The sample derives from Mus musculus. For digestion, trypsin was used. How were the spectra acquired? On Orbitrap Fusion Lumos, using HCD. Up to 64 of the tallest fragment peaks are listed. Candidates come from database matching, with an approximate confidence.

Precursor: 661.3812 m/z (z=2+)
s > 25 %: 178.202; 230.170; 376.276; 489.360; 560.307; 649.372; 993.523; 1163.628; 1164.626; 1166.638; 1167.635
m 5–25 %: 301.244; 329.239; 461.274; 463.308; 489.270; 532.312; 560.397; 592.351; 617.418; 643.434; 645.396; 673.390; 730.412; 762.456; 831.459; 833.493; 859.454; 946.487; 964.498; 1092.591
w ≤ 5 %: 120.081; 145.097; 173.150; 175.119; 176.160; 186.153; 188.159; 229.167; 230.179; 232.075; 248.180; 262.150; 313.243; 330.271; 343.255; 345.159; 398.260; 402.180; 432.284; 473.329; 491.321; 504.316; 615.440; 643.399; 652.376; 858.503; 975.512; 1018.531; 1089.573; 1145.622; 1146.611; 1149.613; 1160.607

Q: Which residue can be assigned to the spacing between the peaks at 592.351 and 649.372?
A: Peak-to-peak difference 57.021; matches glycine (G), residue mass 57.021.

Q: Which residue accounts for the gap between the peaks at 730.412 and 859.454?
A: Gap of 129.042 observed, consistent with residue mass 129.043 for glutamate (E).

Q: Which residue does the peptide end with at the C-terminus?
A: Lysine [K].

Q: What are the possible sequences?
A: [TMT6plex]-VC[Carbamidomethyl]ALGESK[TMT6plex] (99%)

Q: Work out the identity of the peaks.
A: 230.170 whole tag | 232.075 int. C[Carbamidomethyl]A | 301.244 a1 | 329.239 b1 | 345.159 int. C[Carbamidomethyl]AL | 376.276 y1 | 402.180 int. C[Carbamidomethyl]ALG | 461.274 a2 | 463.308 y2 | 489.270 b2 | 532.312 a3 | 560.307 b3 | 592.351 y3 | 645.396 a4 | 649.372 y4 | 652.376 precursor-H2O²⁺ | 673.390 b4 | 730.412 b5 | 762.456 y5 | 831.459 a6 | 833.493 y6 | 859.454 b6 | 946.487 b7 | 975.512 y7-H2O | 993.523 y7

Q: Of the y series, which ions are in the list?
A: y1, y2, y3, y4, y5, y6 and y7.